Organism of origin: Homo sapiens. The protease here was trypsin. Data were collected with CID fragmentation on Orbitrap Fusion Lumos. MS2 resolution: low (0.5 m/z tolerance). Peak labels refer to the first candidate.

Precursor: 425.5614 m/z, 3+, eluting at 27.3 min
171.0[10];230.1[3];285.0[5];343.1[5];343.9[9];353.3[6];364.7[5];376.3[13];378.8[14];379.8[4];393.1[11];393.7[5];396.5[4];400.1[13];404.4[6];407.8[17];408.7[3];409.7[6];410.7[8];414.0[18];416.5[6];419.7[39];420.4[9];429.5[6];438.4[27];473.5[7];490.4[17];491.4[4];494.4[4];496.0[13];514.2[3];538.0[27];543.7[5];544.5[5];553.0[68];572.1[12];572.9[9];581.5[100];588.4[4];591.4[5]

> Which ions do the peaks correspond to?
y(1) +K(tmt) (376.3), y(2) +N (490.4), y(3) +T (591.4), y(4)++ +H (364.7), y(5)++ +F (438.4), y(6)++ +D (496.0), y(7)++ +N (553.0), y(8)++ +G (581.5), b(2) +LG (171.0), b(3) +N (285.0), b(4) +D (400.1), b(7)++ +FHT (393.1), p-H2O+++ (419.7), y(2) isotope (491.4)

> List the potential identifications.
LGNDFHTNK(tmt) [very high]

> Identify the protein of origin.
Small ribosomal subunit protein eS17 (RPS17, P08708), residues 24 to 32.

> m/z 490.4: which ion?
Peak m/z 490.4 -> y(2): the last 2 residues (NK), charge 1+.

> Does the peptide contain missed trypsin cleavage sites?
No missed cleavages.